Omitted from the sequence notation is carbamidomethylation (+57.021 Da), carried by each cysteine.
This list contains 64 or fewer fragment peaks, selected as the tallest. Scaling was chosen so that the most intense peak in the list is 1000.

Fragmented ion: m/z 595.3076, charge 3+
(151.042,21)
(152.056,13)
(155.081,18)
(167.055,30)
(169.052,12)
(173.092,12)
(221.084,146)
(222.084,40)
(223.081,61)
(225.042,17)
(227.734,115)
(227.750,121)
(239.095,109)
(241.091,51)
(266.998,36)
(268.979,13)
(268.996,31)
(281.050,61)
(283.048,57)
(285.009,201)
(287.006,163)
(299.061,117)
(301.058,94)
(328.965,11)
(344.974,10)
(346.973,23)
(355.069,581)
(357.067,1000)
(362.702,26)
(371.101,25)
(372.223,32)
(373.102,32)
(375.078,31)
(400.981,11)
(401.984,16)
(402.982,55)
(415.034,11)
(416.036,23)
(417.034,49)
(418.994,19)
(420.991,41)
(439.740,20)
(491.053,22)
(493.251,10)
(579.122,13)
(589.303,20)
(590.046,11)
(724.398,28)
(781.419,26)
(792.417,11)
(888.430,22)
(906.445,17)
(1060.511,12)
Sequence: EAGPRPPGSGPGPGPTPGAK
ID confidence: 90%
Alternative assignments: none in contention
Modified residues: none; Formula: C77H122N24O25; Calculated monoisotopic mass: 1782.9013 Da; Bond coverage: 5 of 19; Order taken from the database: E1-A2, G3-G10, P13-T16, P17-K20
Interpreted peaks: 173.092 a2; 362.702 y8 2+; 372.223 y4; 439.740 y10 2+; 493.251 b5-H2O; 589.303 prec-H2O 3+; 724.398 y8; 781.419 y9; 792.417 y18 2+; 888.430 b10-H2O; 906.445 b10; 1060.511 b12

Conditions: The protease here was trypsin. The peptide ions were fragmented by HCD.